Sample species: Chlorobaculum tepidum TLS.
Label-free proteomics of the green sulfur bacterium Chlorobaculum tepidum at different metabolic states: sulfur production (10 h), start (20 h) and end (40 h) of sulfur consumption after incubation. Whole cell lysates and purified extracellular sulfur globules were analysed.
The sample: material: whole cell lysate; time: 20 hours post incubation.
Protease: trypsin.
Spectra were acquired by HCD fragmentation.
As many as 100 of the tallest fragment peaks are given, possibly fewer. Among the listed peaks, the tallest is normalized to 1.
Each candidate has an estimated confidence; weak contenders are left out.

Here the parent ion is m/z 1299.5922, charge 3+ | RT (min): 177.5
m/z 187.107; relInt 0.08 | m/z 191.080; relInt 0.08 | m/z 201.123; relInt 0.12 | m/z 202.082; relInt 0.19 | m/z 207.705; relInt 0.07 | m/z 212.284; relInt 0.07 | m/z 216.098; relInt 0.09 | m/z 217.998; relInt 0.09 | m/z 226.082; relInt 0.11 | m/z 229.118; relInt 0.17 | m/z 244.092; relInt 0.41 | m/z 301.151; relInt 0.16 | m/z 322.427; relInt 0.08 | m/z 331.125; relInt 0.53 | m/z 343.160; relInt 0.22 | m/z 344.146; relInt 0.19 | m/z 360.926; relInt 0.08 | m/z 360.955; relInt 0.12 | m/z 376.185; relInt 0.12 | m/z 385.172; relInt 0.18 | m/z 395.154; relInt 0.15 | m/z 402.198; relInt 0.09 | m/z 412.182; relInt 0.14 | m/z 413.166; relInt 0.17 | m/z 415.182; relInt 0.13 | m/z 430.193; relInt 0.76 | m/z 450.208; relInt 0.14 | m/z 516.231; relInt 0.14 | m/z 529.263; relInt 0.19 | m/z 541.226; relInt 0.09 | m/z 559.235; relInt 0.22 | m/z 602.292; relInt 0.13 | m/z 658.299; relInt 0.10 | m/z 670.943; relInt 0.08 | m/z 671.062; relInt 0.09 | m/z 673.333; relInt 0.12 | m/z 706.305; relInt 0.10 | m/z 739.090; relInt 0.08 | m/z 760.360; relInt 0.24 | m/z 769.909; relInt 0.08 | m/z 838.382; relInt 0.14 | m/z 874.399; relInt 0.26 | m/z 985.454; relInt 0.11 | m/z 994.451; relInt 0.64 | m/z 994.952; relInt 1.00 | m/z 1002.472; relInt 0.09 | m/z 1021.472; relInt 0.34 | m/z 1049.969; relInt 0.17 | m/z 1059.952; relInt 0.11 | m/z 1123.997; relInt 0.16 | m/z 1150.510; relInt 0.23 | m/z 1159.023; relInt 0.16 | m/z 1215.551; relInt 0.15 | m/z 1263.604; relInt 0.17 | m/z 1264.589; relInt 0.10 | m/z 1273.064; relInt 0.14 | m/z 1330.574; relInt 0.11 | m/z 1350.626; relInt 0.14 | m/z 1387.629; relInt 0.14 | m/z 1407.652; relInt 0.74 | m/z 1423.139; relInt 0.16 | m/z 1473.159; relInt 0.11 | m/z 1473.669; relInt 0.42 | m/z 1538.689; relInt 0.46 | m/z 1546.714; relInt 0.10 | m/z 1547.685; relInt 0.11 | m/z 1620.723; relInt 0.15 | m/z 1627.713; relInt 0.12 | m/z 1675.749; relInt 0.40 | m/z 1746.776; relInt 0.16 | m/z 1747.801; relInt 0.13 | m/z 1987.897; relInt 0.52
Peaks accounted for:
602.29: y_4
673.33: y_5
760.36: y_6
874.40: y_7
1021.47: y_8
1150.51: y_9
1263.60: y_10
1350.63: y_11
1407.65: y_12
1538.69: y_13
1675.75: y_14
838.38: y_14 2+
1746.78: y_15
1987.90: y_18
994.45: y_18 2+
1159.02: y_21 2+
1215.55: y_22 2+
1273.06: y_23 2+
1330.57: y_24 2+
1473.16: y_27 2+
1546.71: y_28 2+
187.11: b_2
301.15: b_3
430.19: b_4
529.26: b_5
658.30: b_6
985.45: y_18-H2O 2+
1049.97: y_19-H2O 2+
412.18: b_4-H2O
413.17: b_4-NH3
402.20: a_4
201.12: internal SL
202.08: internal SN
216.10: internal GSA
226.08: internal NE-H2O
229.12: internal EV
244.09: internal NE
331.13: internal SNE
343.16: internal NEV
344.15: internal LDD
376.19: internal VEF
415.18: internal ALDD
450.21: internal PGSAH
994.95: y_18 2+ isotope
Top candidate: VSNEVEFFTALDDLAEEPGSAHMGSLEFNSATYYR
Chance of being right: 0.99
Close rivals: n/a
Molecular formula: C172H250N42O60S
Calculated mass: 3895.7523 Da
Precursor error: +0.6 ppm
Matched intensity: 76%
Bonds covered: 24 of 34
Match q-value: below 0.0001
Protein match: CRISPR-associated protein, CT1975 family (CT1975, Q8KB23)
Species: Chlorobaculum tepidum
Measured neutral mass: 3895.755 Da
Order taken from the database: V1-S2, T9-L11, A15-E17, P18-S20, T32-R35